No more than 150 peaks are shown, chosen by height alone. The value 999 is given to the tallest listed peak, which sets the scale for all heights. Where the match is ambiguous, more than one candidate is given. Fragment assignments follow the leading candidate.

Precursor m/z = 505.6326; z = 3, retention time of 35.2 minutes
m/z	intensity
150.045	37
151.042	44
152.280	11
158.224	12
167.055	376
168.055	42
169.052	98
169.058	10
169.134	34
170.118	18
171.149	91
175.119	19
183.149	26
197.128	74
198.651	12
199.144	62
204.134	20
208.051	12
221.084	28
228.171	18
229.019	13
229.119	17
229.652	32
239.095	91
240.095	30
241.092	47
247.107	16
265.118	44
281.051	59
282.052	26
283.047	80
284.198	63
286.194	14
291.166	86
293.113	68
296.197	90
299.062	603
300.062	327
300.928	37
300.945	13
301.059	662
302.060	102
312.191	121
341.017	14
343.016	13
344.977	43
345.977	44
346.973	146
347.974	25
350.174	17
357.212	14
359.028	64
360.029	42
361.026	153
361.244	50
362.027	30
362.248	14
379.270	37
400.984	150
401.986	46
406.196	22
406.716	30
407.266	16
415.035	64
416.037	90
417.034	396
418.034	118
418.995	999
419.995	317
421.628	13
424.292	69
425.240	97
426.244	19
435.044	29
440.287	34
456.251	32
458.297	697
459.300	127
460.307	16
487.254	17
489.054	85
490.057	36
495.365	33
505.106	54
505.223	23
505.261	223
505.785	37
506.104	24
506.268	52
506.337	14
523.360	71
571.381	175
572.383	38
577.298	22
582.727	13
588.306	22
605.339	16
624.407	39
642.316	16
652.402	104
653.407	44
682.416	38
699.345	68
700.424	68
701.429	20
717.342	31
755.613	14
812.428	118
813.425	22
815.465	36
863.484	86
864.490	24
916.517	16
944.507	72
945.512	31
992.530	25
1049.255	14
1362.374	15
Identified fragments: 361.244 = y2; 458.297 = y3; 229.652 = y3²⁺; 571.381 = y4; 286.194 = y4²⁺; 700.424 = y5; 863.484 = y6; 992.530 = y7; 228.171 = b2; 424.292 = b4; 523.360 = b5; 652.402 = b6; 815.465 = b7; 944.507 = b8; 440.287 = y3-H2O; 682.416 = y5-H2O; 407.266 = b4-NH3; 204.134 = b4-NH3²⁺; 495.365 = a5; 624.407 = a6; 916.517 = a8; 296.197 = int(VPV); 406.196 = int(YEI); 425.240 = int(PVVE); 588.306 = int(PVVEY); 717.342 = int(PVVEYE); 362.248 = y2 iso1; 426.244 = int(PVVE) iso1; 459.300 = y3 iso1; 460.307 = y3 iso2; 572.383 = y4 iso1; 653.407 = b6 iso1; 701.429 = y5 iso1; 864.490 = y6 iso1; 945.512 = b8 iso1
Match: KVPVVEYEIPK[+86.0368]K
Confidence: 0.85
Competing matches: KVPVVEYEIPKK[+86.0368] (prob. 0.05)
The peaks do not settle the modification site.
Elemental formula: C72H119N15O20
Calculated mass: 1513.8756 Da
Share of listed intensity explained: 24%
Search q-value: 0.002
Measured neutral mass: 1513.876 Da
Stretches of unproven order: K1-V2, P3-V4, K11-K12

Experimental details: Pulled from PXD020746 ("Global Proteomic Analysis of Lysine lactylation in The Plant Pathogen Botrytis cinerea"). Experimental condition: organism: Botrytis cinerea; strain: B05.10; material: mycelium; genotype: wild type; medium: YEPD; extract: anti-lactyllysine enriched tryptic peptides. The proteins were cleaved with trypsin. Data were collected with HCD fragmentation on Q Exactive HF.